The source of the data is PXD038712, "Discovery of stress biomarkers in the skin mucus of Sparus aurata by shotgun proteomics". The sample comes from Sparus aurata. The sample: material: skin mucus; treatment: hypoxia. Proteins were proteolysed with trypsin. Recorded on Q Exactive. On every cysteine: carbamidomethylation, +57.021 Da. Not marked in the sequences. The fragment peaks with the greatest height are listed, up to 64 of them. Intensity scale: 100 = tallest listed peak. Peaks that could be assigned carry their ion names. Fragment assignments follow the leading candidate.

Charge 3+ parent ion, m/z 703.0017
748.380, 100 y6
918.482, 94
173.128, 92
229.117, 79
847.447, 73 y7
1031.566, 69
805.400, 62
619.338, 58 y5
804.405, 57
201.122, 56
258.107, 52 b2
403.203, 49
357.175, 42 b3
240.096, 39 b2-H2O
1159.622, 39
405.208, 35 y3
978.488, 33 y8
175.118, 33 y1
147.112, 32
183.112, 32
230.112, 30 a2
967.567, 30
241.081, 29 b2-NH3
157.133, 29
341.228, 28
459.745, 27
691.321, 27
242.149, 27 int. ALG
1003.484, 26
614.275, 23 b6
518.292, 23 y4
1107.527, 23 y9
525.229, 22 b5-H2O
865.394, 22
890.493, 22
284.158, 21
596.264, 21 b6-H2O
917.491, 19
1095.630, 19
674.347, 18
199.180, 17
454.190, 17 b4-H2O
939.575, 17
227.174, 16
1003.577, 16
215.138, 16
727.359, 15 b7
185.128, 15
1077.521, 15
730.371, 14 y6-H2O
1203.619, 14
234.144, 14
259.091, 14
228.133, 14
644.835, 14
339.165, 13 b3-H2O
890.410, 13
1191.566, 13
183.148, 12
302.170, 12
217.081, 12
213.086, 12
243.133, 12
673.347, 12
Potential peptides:
* EQVDAALGSEEMVETLTER	99%
Modified residues: none
Theoretical neutral mass: 2105.9787 Da
Error: +2.2 ppm
Source protein: Dynactin subunit 1 (DCTN1, A0A671VQY2)
Organism: Sparus aurata
Residues whose order the peaks leave open: E1-Q2, D4-A6, G8-E10, T17-E18